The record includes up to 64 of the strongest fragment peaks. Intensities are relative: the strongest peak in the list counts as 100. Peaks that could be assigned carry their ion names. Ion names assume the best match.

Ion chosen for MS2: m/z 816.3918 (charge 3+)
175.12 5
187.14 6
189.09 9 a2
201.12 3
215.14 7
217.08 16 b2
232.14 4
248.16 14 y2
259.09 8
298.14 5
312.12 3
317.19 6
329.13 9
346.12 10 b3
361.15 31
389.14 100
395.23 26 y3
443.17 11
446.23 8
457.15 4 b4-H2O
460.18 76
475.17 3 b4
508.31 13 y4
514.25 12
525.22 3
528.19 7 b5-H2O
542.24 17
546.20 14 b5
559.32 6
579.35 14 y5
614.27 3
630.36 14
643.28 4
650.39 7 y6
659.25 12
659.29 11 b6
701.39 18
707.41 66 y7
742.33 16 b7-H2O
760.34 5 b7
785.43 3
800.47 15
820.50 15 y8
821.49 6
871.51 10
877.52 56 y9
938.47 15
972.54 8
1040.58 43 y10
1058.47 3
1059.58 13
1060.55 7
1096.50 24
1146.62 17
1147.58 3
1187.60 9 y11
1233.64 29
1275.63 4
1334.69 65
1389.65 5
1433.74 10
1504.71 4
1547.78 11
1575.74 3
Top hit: SEEEALTLANDSM(ox)YGLGAALFTK
Probability correct: 99%
Modified residues: oxidation on M13
Formula: C106H167N25O39S
Theoretical neutral mass: 2446.1574 Da
Precursor error: -1.6 ppm
From protein: aldehyde dehydrogenase (NAD(+)) (SMACR_06449, A0A8S8ZH80)
Protein's organism: Sordaria macrospora
Precursor neutral mass: 2446.154 Da

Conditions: The sample comes from Sordaria macrospora. Sample conditions: strain: R19027 (wild type); genotype: wild type; genome: PRJNA391581; material: mycelium; time: 7 days; medium: BMM liquid medium; method: trypsin digestion, pH 8. Proteins were subjected to digestion with trypsin.